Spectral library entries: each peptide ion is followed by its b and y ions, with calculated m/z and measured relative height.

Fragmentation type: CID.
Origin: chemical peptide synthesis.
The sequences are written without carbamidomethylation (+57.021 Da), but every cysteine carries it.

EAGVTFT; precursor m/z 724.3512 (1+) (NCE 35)
258.108|5 [b3] / 267.134|3 [y2] / 357.177|14 [b4] / 368.182|15 [y3] / 458.225|30 [b5] /
467.250|2 [y4] / 524.271|8 [y5] / 605.293|100 [b6]

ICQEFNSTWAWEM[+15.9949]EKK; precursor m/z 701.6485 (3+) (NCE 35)
274.122|8 [b2] / 275.208|2 [y2] / 402.181|1 [b3] / 531.223|1 [b4] / 656.306|2 [y10^2+] /
680.328|10 [y5] / 713.327|3 [y11^2+] / 786.861|13 [y12^2+] / 851.383|21 [y13^2+] / 915.412|100 [y14^2+] /
995.427|20 [y15^2+]

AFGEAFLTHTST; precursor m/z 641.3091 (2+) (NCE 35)
219.113|3 [b2] / 276.134|2 [b3] / 308.145|1 [y3] / 330.172|1 [y6^2+] / 405.177|6 [b4] /
439.224|2 [y8^2+] / 445.204|9 [y4] / 476.214|9 [b5] / 487.740|2 [b9^2+] / 532.256|4 [y10^2+] /
538.264|12 [b10^2+] / 546.252|15 [y5] / 581.780|24 [b11^2+] / 605.791|11 [y11^2+] / 623.282|100 [b6] /
659.336|10 [y6] / 736.366|10 [b7] / 806.404|16 [y7] / 837.414|9 [b8] / 877.441|12 [y8] /
974.473|7 [b9] / 1006.484|2 [y9] / 1063.505|12 [y10] / 1075.521|9 [b10] / 1162.553|4 [b11]

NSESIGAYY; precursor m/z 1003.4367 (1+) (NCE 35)
331.125|2 [b3] / 345.145|3 [y2] / 418.157|2 [b4] / 473.203|2 [y4] / 531.241|7 [b5] /
586.287|15 [y5] / 588.262|11 [b6] / 659.299|40 [b7] / 673.319|19 [y6] / 802.362|7 [y7] /
822.363|100 [b8] / 889.394|2 [y8]

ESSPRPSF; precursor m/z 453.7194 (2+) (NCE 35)
166.086|3 [y1] / 217.082|57 [b2] / 253.118|4 [y2] / 302.166|6 [y5^2+] / 304.114|21 [b3] /
327.664|1 [b6^2+] / 345.682|18 [y6^2+] / 350.171|13 [y3] / 371.180|2 [b7^2+] / 389.198|2 [y7^2+] /
401.167|2 [b4] / 506.272|3 [y4] / 557.268|7 [b5] / 603.325|42 [y5] / 690.357|100 [y6] /
741.353|3 [b7] / 777.389|2 [y7]

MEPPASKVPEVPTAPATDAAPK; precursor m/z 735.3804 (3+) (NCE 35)
520.275|91 [y11^2+] / 583.300|45 [b11^2+] / 682.856|18 [y14^2+] / 717.869|55 [b14^2+] / 770.404|36 [y8] /
841.441|9 [y9] / 909.951|9 [b18^2+] / 923.999|27 [y19^2+] / 945.469|18 [b19^2+] / 972.525|100 [y20^2+] /
980.988|27 [b20^2+] / 1039.542|36 [y11] / 1165.592|36 [b11]

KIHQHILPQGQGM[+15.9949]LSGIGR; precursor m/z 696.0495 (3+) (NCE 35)
232.140|2 [y2] / 345.224|1 [y3] / 379.245|4 [b3] / 402.246|4 [y4] / 403.713|1 [y8^2+] /
435.769|10 [b7^2+] / 467.742|1 [y9^2+] / 484.295|2 [b8^2+] / 489.278|6 [y5] / 496.253|2 [y10^2+] /
507.304|2 [b4] / 548.325|11 [b9^2+] / 560.282|4 [y11^2+] / 576.835|18 [b10^2+] / 602.362|7 [y6] /
608.809|100 [y12^2+] / 640.865|9 [b11^2+] / 644.363|5 [b5] / 665.351|21 [y13^2+] / 669.375|15 [b12^2+] /
721.893|2 [y14^2+] / 742.893|6 [b13^2+] / 749.397|3 [y7] / 757.447|9 [b6] / 790.422|4 [y15^2+] /
799.435|6 [b14^2+] / 806.419|11 [y8] / 842.951|4 [b15^2+] / 854.452|4 [y16^2+] / 870.531|48 [b7] /
871.462|28 [b16^2+] / 922.981|5 [y17^2+] / 928.004|6 [b17^2+] / 934.477|4 [y9] / 956.515|3 [b18^2+] /
979.523|16 [y18^2+] / 991.499|9 [y10] / 1095.642|1 [b9] / 1119.557|2 [y11] / 1152.664|2 [b10] /
1216.610|8 [y12]

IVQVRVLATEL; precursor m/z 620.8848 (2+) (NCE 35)
213.160|3 [b2] / 261.145|11 [y2] / 341.218|3 [b3] / 362.192|16 [y3] / 433.229|46 [y4] /
440.287|6 [b4] / 490.816|8 [b9^2+] / 514.809|8 [y9^2+] / 546.313|47 [y5] / 555.338|58 [b10^2+] /
564.343|3 [y10^2+] / 596.388|8 [b5] / 645.382|4 [y6] / 695.456|9 [b6] / 801.483|9 [y7] /
808.540|100 [b7] / 879.577|39 [b8] / 900.551|5 [y8] / 980.625|28 [b9] / 1028.610|8 [y9] /
1109.668|4 [b10]

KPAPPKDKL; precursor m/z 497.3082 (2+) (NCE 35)
226.155|25 [b2] / 260.197|14 [y2] / 297.192|13 [b3] / 300.689|2 [y5^2+] / 349.216|18 [y6^2+] /
367.713|7 [b7^2+] / 375.224|7 [y3] / 384.734|5 [y7^2+] / 394.245|3 [b4] / 431.761|100 [b8^2+] /
433.261|68 [y8^2+] / 491.298|4 [b5] / 503.319|2 [y4] / 600.372|4 [y5] / 619.393|12 [b6] /
697.424|84 [y6] / 734.420|30 [b7] / 768.461|33 [y7] / 865.514|48 [y8]

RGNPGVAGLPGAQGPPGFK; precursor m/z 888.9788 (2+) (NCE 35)
294.181|1 [y2] / 328.173|4 [b3] / 351.203|1 [y3] / 411.733|2 [b9^2+] / 448.255|8 [y4] /
482.247|3 [b5] / 545.308|25 [y5] / 581.315|11 [b6] / 602.330|31 [y6] / 616.828|6 [b14^2+] /
652.353|12 [b7] / 665.355|1 [b15^2+] / 709.374|9 [b8] / 713.881|10 [b16^2+] / 725.396|1 [y16^2+] /
730.388|6 [y7] / 742.392|3 [b17^2+] / 782.418|4 [y17^2+] / 801.425|6 [y8] / 810.928|2 [y18^2+] /
815.926|9 [b18^2+] / 822.458|100 [b9] / 858.447|6 [y9] / 919.511|3 [b10] / 955.500|86 [y10] /
976.532|6 [b11] / 1047.569|20 [b12] / 1068.584|4 [y11] / 1125.605|10 [y12] / 1175.628|50 [b13] /
1196.642|14 [y13] / 1232.649|56 [b14] / 1295.711|2 [y14] / 1329.702|5 [b15] / 1449.785|9 [y16] /
1483.776|4 [b17] / 1620.849|1 [y18] / 1630.845|3 [b18]

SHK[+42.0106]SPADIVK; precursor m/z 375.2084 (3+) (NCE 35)
147.113|7 [y1] / 198.106|2 [b3^2+] / 225.098|3 [b2] / 237.650|4 [y4^2+] / 241.622|27 [b4^2+] /
246.181|10 [y2] / 290.148|25 [b5^2+] / 321.695|51 [y6^2+] / 325.666|89 [b6^2+] / 359.265|18 [y3] /
365.211|4 [y7^2+] / 383.180|7 [b7^2+] / 395.204|3 [b3] / 439.722|13 [b8^2+] / 450.263|2 [y8^2+] /
474.292|100 [y4] / 482.236|28 [b4] / 489.256|12 [b9^2+] / 518.793|1 [y9^2+] / 545.329|14 [y5] /
579.289|2 [b5] / 642.382|25 [y6] / 650.326|3 [b6] / 765.353|2 [b7] / 878.437|2 [b8]

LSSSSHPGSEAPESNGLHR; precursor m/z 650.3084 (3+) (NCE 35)
201.123|6 [b2] / 312.178|8 [y2] / 342.183|4 [y6^2+] / 406.704|1 [y7^2+] / 420.696|2 [b9^2+] /
425.262|5 [y3] / 455.230|71 [y8^2+] / 462.219|1 [b5] / 482.283|15 [y4] / 485.217|2 [b10^2+] /
490.749|25 [y9^2+] / 520.736|11 [b11^2+] / 555.270|5 [y10^2+] / 569.262|6 [b12^2+] / 596.326|24 [y5] /
598.786|6 [y11^2+] / 599.278|20 [b6] / 627.297|11 [y12^2+] / 633.784|26 [b13^2+] / 675.823|75 [y13^2+] /
677.299|9 [b14^2+] / 683.358|30 [y6] / 696.331|2 [b7] / 734.321|2 [b15^2+] / 744.353|21 [y14^2+] /
753.353|2 [b8] / 762.832|4 [b16^2+] / 787.869|24 [y15^2+] / 812.401|19 [y7] / 819.374|1 [b17^2+] /
831.385|18 [y16^2+] / 840.385|26 [b9] / 874.901|100 [y17^2+] / 887.903|20 [b18^2+] / 909.454|58 [y8] /
918.417|58 [y18^2+] / 969.427|15 [b10] / 980.491|5 [y9] / 1040.464|60 [b11] / 1266.560|2 [b13] /
1350.640|1 [y13]

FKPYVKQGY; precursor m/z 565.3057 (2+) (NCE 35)
276.171|26 [b2] / 427.724|11 [y7^2+] / 474.769|3 [b8^2+] / 491.771|3 [y8^2+] / 495.256|3 [y4] /
594.325|2 [y5] / 757.388|2 [y6] / 763.450|1 [b6] / 854.441|100 [y7]

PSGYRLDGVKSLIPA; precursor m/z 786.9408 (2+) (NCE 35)
537.291|2 [b10^2+] / 561.278|3 [b5] / 628.403|3 [y6] / 637.349|4 [b12^2+] / 674.362|7 [b6] /
693.891|80 [b13^2+] / 694.898|100 [y13^2+] / 727.471|1 [y7] / 738.414|2 [y14^2+] / 742.417|13 [b14^2+] /
789.389|3 [b7] / 899.520|1 [y9] / 945.479|7 [b9] / 1073.574|4 [b10] / 1273.690|1 [b12] /
1386.774|13 [b13] / 1388.790|4 [y13]